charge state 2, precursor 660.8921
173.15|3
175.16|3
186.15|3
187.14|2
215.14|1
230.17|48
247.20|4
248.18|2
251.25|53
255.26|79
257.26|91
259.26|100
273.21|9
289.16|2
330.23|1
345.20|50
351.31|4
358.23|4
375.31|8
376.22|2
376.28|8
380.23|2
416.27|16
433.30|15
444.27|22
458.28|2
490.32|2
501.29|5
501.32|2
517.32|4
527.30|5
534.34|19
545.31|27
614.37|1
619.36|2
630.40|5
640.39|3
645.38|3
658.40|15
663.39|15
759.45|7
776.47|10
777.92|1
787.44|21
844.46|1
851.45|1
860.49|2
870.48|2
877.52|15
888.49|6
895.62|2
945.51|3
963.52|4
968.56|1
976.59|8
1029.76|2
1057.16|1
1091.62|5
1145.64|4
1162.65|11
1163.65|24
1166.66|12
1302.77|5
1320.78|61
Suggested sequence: [TMT6plex]-DVTLETGK[TMT6plex]
Certainty: high
Could also be: none
Elemental formula: C52[13C]8H103N11[15N]2O19
Monoisotopic mass: 1319.7702 Da
Bond coverage: 7 of 7
Observed mass: 1319.770 Da
Peak annotations:
230.17 intact tag
345.20 b1
376.28 y1
380.23 y5-NH3 2+
416.27 a2
433.30 y2
444.27 b2
517.32 a3
527.30 b3-H2O
534.34 y3
545.31 b3
630.40 a4
640.39 b4-H2O
645.38 y4-H2O
658.40 b4
663.39 y4
759.45 y5-NH3
776.47 y5
787.44 b5
860.49 y6-NH3
870.48 b6-H2O
877.52 y6
888.49 b6
945.51 b7
976.59 y7
1320.78 prec

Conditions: Derived from Lathyrus oleraceus subsp. oleraceus. The sample: material: seed protein isolate. enzyme=trypsin. These spectra were measured on Q Exactive.